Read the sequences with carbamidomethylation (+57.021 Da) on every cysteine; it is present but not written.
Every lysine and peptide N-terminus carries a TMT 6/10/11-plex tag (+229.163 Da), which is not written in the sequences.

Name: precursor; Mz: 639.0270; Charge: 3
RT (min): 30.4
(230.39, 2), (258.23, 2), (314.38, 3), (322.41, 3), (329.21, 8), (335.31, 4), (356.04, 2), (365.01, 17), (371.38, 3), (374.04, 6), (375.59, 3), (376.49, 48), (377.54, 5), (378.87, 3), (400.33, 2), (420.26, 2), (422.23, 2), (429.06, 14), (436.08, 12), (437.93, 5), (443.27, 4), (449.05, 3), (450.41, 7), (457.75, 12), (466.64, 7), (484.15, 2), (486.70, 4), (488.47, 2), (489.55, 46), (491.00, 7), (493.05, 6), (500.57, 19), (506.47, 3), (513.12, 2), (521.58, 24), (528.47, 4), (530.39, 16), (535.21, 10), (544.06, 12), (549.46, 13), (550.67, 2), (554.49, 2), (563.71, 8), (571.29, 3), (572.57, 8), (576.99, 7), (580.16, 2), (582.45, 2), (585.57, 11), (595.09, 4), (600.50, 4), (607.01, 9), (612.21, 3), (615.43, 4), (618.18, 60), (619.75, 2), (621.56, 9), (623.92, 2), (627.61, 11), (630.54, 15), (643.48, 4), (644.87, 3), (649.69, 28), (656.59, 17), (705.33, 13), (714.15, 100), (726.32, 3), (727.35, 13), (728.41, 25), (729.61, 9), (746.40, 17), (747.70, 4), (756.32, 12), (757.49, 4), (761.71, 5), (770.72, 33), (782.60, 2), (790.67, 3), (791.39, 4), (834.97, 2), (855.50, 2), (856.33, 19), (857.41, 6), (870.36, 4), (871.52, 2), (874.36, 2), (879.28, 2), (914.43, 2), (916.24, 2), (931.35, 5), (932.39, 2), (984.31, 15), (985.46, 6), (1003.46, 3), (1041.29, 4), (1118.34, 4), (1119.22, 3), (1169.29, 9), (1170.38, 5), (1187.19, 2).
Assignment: VQAQAEQGQQELK
Estimated confidence: 99%
Other candidates: none
PTMs: only the fixed ones
Formula: C76[13C]8H141N21[15N]2O27
Share of listed intensity explained: 57%
Bond coverage: 10 of 12
From protein: Kinesin-like protein KIFC1 (KIFC1, Q9BW19)
Residues: 195-207
Species: Homo sapiens
Assignments: 329.21: b1; 376.49: y1; 377.54: y1 iso1; 429.06: b6++ or a2; 489.55: y2; 521.58: b8++ or y7-H2O++; 530.39: y7++; 585.57: b9++; 618.18: y3; 630.54: y9++; 649.69: b10++; 714.15: b11++; 727.35: b5; 728.41: y4-H2O; 729.61: y4-H2O iso1; 746.40: y4; 770.72: b12++; 856.33: b6; 874.36: y5; 931.35: y6; 932.39: y6 iso1; 984.31: b7; 985.46: b7 iso1

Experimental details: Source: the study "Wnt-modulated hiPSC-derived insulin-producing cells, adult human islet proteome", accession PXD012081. The biological source of the sample is Homo sapiens. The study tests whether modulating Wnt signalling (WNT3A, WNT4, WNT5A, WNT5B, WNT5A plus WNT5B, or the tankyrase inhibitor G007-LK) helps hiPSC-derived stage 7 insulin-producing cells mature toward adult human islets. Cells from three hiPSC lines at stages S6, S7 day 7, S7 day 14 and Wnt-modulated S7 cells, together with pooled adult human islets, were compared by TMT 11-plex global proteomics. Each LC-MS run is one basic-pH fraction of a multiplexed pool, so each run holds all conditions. Sample conditions: run type: fraction series; material: hiPSC-derived pancreatic endocrine cells and adult pancreatic islets (mixed in TMT pool); extract: basic pH reversed-phase peptide fraction. The sample was digested using trypsin. Spectra were recorded on Orbitrap Fusion using CID fragmentation. Fragment tolerance: 0.5 m/z.